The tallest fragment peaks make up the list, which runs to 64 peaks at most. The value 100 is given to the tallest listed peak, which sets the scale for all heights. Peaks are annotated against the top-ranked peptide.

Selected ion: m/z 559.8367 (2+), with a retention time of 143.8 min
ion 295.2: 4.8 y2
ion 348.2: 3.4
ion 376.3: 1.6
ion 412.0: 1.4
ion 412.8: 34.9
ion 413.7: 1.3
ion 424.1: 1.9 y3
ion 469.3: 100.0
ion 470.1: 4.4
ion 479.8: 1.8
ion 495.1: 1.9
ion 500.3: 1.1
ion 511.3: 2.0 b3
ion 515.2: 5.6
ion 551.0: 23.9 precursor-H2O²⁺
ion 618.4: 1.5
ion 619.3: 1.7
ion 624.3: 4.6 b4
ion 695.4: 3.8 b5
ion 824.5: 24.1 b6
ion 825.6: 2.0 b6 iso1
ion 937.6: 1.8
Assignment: [+229.1629]-APIIAELY
Certainty: confident, 99%
Modifications: a TMT 6/10/11-plex tag on the N-terminus; Precursor mass error: +0.2 ppm; Share of listed intensity explained: 29%; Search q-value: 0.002; Source protein: U3 small nucleolar RNA-associated protein 25 (PAPYR_2602, A0ABQ8UPP0); Cleavage: one end was not made by the enzyme

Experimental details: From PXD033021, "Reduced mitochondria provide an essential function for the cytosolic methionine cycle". The sample analysed here came from Paratrimastix pyriformis. The digest was prepared with trypsin. The instrument in this experiment was Orbitrap Fusion; ions were fragmented by CID. Expect fragment mass errors of up to 0.5 m/z.